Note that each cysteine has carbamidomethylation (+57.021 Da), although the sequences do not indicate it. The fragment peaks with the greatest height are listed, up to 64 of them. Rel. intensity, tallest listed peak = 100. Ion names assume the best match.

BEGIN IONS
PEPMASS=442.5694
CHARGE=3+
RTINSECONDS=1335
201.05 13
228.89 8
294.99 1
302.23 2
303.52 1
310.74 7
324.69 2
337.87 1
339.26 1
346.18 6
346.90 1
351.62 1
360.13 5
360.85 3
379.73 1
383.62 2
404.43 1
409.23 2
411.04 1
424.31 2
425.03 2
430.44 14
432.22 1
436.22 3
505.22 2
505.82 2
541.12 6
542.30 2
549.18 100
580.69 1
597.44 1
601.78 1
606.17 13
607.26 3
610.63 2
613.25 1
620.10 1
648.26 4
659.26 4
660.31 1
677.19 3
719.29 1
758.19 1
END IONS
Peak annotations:
549.18 → y10++
606.17 → y11++
201.05 → a2
Candidates:
1) DISM(ox)HIAAINPK 98%
Mods: oxidation on M4
Elemental formula: C57H96N16O18S
Monoisotopic mass: 1324.6809 Da
Intensity explained: 54%
Cleavages seen: 2 of 11
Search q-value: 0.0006

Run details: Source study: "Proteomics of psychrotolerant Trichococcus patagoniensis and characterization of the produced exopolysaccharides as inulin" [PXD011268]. The sample comes from Trichococcus patagoniensis. Recorded for this sample: strain: DSM 18806T; material: cells; treatment: growth at 30 °C; extract: French press lysate, in-gel tryptic digest; fraction: gel slice c. Protease: trypsin. Fragmentation by CID; spectra measured on LTQ Orbitrap. MS2 resolution: low (0.5 m/z tolerance).